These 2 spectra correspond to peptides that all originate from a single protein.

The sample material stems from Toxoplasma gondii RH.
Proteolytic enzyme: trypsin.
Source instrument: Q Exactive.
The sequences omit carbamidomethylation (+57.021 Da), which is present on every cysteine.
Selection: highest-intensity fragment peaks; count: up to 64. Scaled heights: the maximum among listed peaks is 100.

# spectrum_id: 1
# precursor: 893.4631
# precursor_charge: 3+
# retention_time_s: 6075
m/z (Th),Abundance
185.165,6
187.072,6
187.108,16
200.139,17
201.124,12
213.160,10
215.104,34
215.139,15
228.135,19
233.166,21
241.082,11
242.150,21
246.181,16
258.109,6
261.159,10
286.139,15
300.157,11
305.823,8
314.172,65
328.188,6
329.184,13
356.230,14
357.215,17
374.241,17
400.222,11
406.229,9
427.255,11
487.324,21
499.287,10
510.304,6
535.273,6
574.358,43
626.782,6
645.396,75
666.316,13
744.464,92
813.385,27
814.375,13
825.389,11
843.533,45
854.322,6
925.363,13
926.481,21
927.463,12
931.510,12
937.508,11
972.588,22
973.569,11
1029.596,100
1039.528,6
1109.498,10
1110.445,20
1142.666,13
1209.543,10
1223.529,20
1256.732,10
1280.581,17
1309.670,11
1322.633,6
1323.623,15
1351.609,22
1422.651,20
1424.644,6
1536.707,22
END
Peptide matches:
* VDVLTEQGDHDAAANLGEVVASLQVK 0.99
Peak annotations: 185.165 internal-VL-CO, 187.072 internal-DA, 187.108 a(2)+, 200.139 internal-NL-CO, 201.124 internal-SL, 213.160 internal-VL, 215.104 b(2)+, 215.139 internal-LT, 228.135 internal-NL, 242.150 internal-LQ, 246.181 y(2)+, 258.109 internal-EQ, 286.139 internal-GEV, 300.157 internal-LGE, 314.172 b(3)+, 328.188 internal-DVL, 329.184 internal-SLQ, 356.230 y(3)-H2O+, 357.215 y(3)-NH3+, 374.241 y(3)+, 400.222 internal-ASLQ, 427.255 b(4)+, 487.324 y(4)+, 574.358 y(5)+, 645.396 y(6)+, 744.464 y(7)+, 825.389 b(16)++, 843.533 y(8)+, 972.588 y(9)+, 1029.596 y(10)+, 1209.543 b(11)+, 1256.732 y(12)+, 1280.581 b(12)+, 1323.623 a(13)+, 1351.609 b(13)+, 1422.651 b(14)+, 1536.707 b(15)+

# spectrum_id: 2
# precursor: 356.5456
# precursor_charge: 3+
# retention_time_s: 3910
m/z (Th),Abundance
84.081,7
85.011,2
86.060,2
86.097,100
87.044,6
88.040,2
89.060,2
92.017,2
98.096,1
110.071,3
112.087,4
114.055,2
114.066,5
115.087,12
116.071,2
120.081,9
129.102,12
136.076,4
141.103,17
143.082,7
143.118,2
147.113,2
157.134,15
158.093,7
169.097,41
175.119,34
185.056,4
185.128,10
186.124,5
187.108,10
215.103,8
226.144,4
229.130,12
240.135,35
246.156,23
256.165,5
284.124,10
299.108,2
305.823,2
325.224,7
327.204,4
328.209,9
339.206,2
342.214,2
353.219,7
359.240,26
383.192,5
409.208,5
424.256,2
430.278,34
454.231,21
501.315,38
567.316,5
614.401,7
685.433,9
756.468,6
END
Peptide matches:
* VDPAAIAAIAR 0.99
Peak annotations: 86.097 imm L/I, 88.040 imm D, 112.087 imm R-NH3, 115.087 internal-AA-CO, 141.103 internal-PA-CO, 143.082 internal-AA, 157.134 internal-AI-CO, 158.093 y(1)-NH3+, 169.097 internal-PA, 175.119 y(1)+, 185.128 internal-AI, 187.108 a(2)+, 215.103 b(2)+, 229.130 y(2)-NH3+, 240.135 internal-PAA, 246.156 y(2)+, 256.165 internal-AAI, 284.124 internal-DPA, 327.204 internal-AAIA, 342.214 y(3)-NH3+, 353.219 internal-PAAI, 359.240 y(3)+, 383.192 b(4)+, 424.256 internal-PAAIA, 430.278 y(4)+, 454.231 b(5)+, 501.315 y(5)+, 567.316 b(6)+, 614.401 y(6)+, 685.433 y(7)+, 756.468 y(8)+

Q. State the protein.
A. Putative U1 snRNP-associated protein Usp106 (BN1205_071760, B9PLM3).

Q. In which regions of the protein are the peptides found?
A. VDVLTEQGDHDAAANLGEVVASLQVK (142-167), VDPAAIAAIAR (267-277).

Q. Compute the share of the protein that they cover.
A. 37 of 394 residues (9%).